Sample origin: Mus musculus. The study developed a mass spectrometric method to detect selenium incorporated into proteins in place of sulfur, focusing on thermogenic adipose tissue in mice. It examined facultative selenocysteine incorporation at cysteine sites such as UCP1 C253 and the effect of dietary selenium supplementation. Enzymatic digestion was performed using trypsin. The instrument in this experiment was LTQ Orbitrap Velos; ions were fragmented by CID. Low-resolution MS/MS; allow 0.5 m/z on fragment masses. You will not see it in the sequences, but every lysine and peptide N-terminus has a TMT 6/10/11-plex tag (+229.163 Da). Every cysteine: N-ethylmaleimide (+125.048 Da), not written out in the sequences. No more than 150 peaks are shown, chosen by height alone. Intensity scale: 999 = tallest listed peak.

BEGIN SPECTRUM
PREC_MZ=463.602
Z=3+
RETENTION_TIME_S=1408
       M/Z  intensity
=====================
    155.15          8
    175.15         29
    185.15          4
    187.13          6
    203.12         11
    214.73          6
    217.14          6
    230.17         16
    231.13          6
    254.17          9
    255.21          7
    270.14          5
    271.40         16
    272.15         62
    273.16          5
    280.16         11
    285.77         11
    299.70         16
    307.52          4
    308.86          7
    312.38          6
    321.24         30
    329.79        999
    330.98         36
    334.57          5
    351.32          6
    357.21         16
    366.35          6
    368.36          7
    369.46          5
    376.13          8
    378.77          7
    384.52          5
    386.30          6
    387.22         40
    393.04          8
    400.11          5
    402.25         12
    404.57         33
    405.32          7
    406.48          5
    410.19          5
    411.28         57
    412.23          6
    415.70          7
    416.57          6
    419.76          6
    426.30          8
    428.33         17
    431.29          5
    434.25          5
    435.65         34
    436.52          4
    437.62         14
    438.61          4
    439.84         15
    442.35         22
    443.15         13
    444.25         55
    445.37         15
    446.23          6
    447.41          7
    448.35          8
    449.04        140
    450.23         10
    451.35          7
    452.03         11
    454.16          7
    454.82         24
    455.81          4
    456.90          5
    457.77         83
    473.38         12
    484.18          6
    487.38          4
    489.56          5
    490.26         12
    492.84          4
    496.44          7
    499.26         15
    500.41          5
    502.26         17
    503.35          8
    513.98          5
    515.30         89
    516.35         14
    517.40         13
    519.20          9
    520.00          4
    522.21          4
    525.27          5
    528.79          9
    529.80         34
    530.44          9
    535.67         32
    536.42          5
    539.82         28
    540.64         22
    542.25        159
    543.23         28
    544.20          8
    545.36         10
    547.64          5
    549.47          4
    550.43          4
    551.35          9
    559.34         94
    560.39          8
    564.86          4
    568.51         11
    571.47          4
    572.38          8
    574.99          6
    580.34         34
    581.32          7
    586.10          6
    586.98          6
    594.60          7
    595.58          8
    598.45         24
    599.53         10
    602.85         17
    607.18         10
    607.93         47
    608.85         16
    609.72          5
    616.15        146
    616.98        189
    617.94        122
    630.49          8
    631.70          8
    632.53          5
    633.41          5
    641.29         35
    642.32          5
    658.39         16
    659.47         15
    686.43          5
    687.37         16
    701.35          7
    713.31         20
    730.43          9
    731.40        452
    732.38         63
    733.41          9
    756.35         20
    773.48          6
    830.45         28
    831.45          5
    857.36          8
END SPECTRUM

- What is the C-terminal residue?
  Arginine, symbol R.

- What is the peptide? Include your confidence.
  TLATDVMRPR (confidence 99%)

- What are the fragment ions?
  175.15 (y1), 272.15 (y2), 329.79 (y5 2+), 387.22 (y6 2+), 529.80 (y9 2+), 444.25 (b2), 515.30 (b3), 731.40 (b5), 830.45 (b6), 607.93 (b9 2+), 411.28 (y3-NH3), 542.25 (y4-NH3), 641.29 (y5-NH3), 559.34 (y4 or b8 2+), 457.77 (precursor-H2O 3+), 412.23 (y3-NH3 isotope), 445.37 (b2 isotope), 516.35 (b3 isotope), 543.23 (y4-NH3 isotope), 642.32 (y5-NH3 isotope), 732.38 (b5 isotope), 831.45 (b6 isotope)

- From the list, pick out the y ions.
  y1, y2, y5, y6 and y9.

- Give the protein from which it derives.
  H(+)/Cl(-) exchange transporter 4 (Clcn4, Q61418), residues 581 to 590.

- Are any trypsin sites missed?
  No site was missed.

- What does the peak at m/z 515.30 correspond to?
  m/z: 515.30 | Ion: b3 | Description: the first 3 residues (TLA), charge 1+